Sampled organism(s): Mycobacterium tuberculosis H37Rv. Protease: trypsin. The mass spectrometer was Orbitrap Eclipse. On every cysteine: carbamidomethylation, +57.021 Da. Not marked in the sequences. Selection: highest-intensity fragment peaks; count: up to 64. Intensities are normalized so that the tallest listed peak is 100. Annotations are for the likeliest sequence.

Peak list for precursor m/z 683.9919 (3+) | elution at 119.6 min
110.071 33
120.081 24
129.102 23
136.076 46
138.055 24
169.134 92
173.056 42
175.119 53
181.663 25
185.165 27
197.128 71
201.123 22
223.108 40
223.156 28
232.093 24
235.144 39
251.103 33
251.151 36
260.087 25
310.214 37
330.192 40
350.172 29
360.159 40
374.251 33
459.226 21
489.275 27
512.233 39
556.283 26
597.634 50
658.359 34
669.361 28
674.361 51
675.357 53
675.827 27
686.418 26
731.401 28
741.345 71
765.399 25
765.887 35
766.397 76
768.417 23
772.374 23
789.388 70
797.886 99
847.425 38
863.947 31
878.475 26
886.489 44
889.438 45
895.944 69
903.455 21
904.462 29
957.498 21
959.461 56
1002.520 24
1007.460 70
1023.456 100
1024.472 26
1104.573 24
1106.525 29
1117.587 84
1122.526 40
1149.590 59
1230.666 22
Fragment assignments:
ion	m/z
b2	173.056
y1	175.119
a3	232.093
b3	260.087
int(PVI)	310.214
int(IMD)	360.159
y3	374.251
int(VIMD)	459.226
y4	489.275
y9++	512.233
int(PVIMD)	556.283
y16+++	597.634
y6	674.361
y12++	675.827
y13++	741.345
y14-CH4SO++	765.887
y7	789.388
y14++	797.886
y15++	847.425
y16-CH4SO++	863.947
y16++	895.944
y18-NH3++	959.461
y9	1023.456
y10	1122.526
Rank 1: DGSPVIMDLVSM[Oxidation]DNADAKR
Conf.: confident
Monoisotopic mass: 2048.9507 Da
Matched intensity: 43%
Backbone bonds with an ion: 13 of 18
Protein: Cell division protein SepF (sepF, P9WGJ5)
Species: Mycobacterium tuberculosis
Observed mass: 2048.954 Da